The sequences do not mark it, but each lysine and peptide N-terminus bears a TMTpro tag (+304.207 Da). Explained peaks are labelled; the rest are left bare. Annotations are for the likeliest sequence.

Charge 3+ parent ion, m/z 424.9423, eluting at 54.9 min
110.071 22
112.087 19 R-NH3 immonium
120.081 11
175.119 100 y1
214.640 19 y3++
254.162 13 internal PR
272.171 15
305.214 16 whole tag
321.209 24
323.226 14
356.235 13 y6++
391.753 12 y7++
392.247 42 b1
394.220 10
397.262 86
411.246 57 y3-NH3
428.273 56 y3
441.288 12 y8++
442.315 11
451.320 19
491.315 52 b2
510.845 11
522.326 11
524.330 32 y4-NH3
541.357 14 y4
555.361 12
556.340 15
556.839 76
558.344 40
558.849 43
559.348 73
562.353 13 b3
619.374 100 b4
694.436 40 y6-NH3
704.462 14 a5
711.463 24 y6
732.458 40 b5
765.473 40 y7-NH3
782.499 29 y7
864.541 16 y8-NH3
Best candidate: SVAGLLPRR (very strong, 99%)
Mods: only the fixed ones; Chemical formula: C50[13C]7H102N16[15N]2O14; Calculated mass: 1271.7998 Da; Precursor mass error: +4.1 ppm; Share of listed intensity explained: 61%; Cleavages seen: 7 of 8; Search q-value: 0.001; From protein: Transmembrane protein 87B (TMEM87B, Q96K49); Residues: 7-15; Species: Homo sapiens

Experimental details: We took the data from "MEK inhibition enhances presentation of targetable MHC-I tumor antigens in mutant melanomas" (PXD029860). The sample was prepared from Homo sapiens. The sample: strain: SK-MEL-28; material: melanoma cells. The peptides come from proteins digested with trypsin. Instrument: Orbitrap Exploris 480, HCD.